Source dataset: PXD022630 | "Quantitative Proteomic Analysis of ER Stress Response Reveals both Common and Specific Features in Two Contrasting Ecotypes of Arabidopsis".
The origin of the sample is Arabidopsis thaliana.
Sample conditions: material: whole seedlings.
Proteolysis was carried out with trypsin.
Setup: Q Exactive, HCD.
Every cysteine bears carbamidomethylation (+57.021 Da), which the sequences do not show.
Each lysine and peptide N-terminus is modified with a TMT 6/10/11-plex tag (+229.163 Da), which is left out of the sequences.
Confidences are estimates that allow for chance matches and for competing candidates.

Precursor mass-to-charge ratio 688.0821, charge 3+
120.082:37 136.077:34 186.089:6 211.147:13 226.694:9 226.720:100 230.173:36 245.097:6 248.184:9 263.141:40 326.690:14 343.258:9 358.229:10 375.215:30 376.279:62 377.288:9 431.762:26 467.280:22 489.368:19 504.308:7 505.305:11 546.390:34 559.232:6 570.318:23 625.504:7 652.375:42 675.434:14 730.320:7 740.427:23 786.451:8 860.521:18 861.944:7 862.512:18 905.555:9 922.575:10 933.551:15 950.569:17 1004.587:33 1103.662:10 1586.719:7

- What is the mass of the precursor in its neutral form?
  Subtract 1.00728 from the m/z and multiply the result by 3: 2061.224 Da.

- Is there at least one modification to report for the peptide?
  No, none to report.

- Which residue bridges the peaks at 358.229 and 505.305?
  Gap 147.076: phenylalanine (F), residue mass 147.068.

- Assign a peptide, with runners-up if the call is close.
  QFFPLAAVVGQEGIK
Confidence: very strong

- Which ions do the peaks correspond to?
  [(376.28, "y1"), (652.38, "b3"), (120.08, "immonium F"), (230.17, "intact tag"), (546.39, "y3"), (1004.59, "b7"), (489.37, "y2"), (862.51, "b5"), (860.52, "y6"), (933.55, "b6"), (675.43, "y4"), (211.15, "int(PL)"), (505.31, "b2"), (1103.66, "b8"), (358.23, "b1"), (377.29, "y1 isotope"), (905.56, "a6"), (186.09, "int(GQ)")]